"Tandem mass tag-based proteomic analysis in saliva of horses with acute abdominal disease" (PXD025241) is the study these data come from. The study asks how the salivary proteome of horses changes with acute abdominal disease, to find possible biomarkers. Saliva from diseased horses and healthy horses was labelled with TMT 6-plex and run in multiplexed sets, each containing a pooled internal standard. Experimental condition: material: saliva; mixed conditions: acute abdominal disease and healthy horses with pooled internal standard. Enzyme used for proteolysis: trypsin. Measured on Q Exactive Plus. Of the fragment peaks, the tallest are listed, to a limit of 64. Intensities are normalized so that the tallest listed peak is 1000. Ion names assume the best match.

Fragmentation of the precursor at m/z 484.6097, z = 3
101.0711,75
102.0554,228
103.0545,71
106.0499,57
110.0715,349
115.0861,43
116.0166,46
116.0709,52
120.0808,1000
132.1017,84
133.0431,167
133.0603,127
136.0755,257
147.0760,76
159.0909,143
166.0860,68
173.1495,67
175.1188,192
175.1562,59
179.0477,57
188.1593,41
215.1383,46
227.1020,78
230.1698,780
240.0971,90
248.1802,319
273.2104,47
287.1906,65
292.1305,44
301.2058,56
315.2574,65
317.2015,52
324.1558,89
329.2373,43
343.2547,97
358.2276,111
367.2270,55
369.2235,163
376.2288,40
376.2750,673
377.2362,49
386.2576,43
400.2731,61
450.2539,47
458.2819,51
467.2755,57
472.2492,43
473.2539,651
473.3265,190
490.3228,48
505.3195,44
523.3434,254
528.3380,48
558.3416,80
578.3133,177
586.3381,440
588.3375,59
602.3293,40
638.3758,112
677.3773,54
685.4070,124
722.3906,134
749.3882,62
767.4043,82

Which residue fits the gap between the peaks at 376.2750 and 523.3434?
Peak-to-peak difference 147.0684; matches phenylalanine (F), residue mass 147.0684.

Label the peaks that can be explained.
y_1 +K(tmt): 376.28
y_2 +F: 523.34
y_3 +D: 638.38
y_4 +E: 767.40
b_1 +(tmt)-Q: 358.23
b_2 +D: 473.25
b_3 +L: 586.34
b_4 +V: 685.41
a_3: 558.34
imm Q: 101.07
imm E: 102.06
imm F: 120.08
intact tag: 230.17

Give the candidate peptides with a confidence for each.
(tmt)-QDLVEDFK(tmt)
Certainty: 0.99
Not ruled out: none

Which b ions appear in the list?
b1, b2, b3 and b4.

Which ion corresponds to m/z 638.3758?
The ion y_3 gives the peak at m/z 638.3758; it corresponds to the last 3 residues (DFK), charge 1+.